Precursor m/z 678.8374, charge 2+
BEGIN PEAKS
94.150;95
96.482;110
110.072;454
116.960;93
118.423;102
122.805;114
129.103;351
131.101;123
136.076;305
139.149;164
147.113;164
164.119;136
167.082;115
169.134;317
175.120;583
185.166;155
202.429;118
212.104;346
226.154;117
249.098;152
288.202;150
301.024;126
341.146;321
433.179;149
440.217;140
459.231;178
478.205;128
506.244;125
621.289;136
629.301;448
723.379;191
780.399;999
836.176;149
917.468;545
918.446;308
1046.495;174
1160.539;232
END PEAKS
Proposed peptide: VPNEHGSFNSLR - confident, 99%
PTMs: none
Elemental formula: C58H89N19O19
Precursor error: +1.5 ppm
Bond coverage: 8 of 11
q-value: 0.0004
Precursor neutral mass: 1355.660 Da
Order taken from the database: S7-S10
Interpreted peaks: 110.07 is imm. H, 169.13 is a(2), 175.12 is y(1), 212.10 is int. PN, 288.20 is y(2), 341.15 is int. PNE, 440.22 is b(4), 459.23 is y(8)^2+, 478.21 is int. PNEH, 629.30 is y(11)^2+, 723.38 is y(6), 780.40 is y(7), 917.47 is y(8), 1046.50 is y(9), 1160.54 is y(10)

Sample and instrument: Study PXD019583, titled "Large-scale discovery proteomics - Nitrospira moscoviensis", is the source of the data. The analysed material came from Nitrospira moscoviensis. Conditions of this sample: strain: M-1; genome: NZ_CP011801.1; material: cells; medium: NOB mineral salts medium with nitrite; setting: membrane bioreactor, steady state; extract: membrane protein fraction (DDM solubilised). Enzyme: trypsin. Run on Q Exactive.